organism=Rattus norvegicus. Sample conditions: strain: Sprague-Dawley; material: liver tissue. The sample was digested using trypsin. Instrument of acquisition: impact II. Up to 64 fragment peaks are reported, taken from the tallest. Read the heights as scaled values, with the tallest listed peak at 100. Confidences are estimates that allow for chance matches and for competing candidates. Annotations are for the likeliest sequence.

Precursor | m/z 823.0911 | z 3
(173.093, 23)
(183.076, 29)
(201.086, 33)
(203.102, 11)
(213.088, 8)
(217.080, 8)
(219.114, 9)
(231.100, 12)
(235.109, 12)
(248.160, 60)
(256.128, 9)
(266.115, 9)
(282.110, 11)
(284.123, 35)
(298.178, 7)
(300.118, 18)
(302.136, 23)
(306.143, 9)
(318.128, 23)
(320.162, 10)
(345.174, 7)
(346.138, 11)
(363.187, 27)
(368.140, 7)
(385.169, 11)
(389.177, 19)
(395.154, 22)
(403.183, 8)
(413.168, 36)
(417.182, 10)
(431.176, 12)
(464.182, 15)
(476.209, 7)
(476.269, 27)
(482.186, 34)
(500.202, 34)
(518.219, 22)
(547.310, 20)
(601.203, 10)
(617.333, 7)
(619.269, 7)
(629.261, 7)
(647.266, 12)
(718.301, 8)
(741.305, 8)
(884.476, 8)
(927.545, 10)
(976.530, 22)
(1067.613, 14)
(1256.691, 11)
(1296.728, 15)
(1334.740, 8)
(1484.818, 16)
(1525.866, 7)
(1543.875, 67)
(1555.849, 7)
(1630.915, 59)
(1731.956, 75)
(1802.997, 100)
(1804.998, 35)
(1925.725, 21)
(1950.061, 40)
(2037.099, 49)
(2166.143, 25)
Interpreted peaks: 248.16 y2 +TK; 363.19 y3 +D; 476.27 y4 +L; 547.31 y5 +A; 927.55 y9; 1543.88 y14; 1630.92 y15 +S; 1731.96 y16 +T; 1803.00 y17 +A; 1950.06 y18 +F; 2037.10 y19 +S; 2166.14 y20 +E; 201.09 b2 +EA; 302.14 b3 +T; 431.18 b4 +E; 345.17 y3-H2O; 1525.87 y14-H2O; 183.08 b2-H2O; 284.12 b3-H2O; 413.17 b4-H2O; 500.20 b5-H2O; 647.27 b6-H2O; 718.30 b7-H2O; 173.09 a2; 403.18 a4; 217.08 int(ES); 219.11 int(FA); 235.11 int(SF); 300.12 int(TES-H2O); 306.14 int(SFA); 318.13 int(TES); 320.16 int(FAT)
Suggested sequence: EATESFATSPLSYRPVAIALDTK
Estimated probability: 0.99
Modified residues: none
Calculated mass: 2466.2642 Da
Mass error: -5.2 ppm
Intensity explained: 68%
Protein: Pyruvate kinase PKLR (Pklr, P12928)
Location: 136-158
Taxon: Rattus norvegicus
Measured neutral mass: 2466.251 Da
Residues the ladder does not order: E1-A2, P10-R14, P15-I18, T22-K23